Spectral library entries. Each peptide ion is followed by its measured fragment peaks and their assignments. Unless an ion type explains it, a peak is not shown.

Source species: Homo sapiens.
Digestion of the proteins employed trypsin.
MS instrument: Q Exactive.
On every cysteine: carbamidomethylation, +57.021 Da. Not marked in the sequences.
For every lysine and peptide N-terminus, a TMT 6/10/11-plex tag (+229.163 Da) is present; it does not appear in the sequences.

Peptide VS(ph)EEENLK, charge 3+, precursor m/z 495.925
230.170 651 cleaved tag
301.243 174 a1
329.238 215 b1
376.275 999 y1
398.259 274 b2-98
489.359 251 y2
527.302 477 b3-98
586.376 148 y3-17
603.402 117 y3
656.343 249 b4-98
754.320 51 b4
785.385 83 b5-98
899.427 72 b6-98
Confidence: 99%

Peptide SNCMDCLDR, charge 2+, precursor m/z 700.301
112.087 59 R-17 immonium
133.043 132 C(cam) immonium
158.092 112 y1-17
175.118 560 y1
230.169 999 cleaved tag
273.119 62 y2-17
289.206 98 a1
317.201 175 b1
407.104 66 internal CMD
431.244 84 b2
563.255 309 y4
591.274 198 b3
722.314 50 b4
837.340 289 b5
969.370 90 a6
997.371 62 b6
Confidence: 99%

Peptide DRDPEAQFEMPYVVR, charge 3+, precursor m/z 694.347
120.081 726 F immonium
136.075 999 Y immonium
158.092 220 y1-17
175.119 963 y1
227.102 241 internal PE
230.170 594 cleaved tag
233.128 540 internal PY-28
251.152 227 b2^2
257.160 181 y2-17
261.123 583 internal PY
308.665 523 b3^2
345.196 244 b1
360.191 393 internal PYV
421.713 283 b5^2
521.260 457 b7^2
594.794 240 b8^2
599.297 890 b3-17
616.320 245 b3
633.370 812 y5
659.315 625 b9^2
724.836 226 b10^2
764.411 470 y6
825.391 291 b5-17
893.452 288 y7
1040.521 313 y8
1041.519 316 b7
Confidence: 99%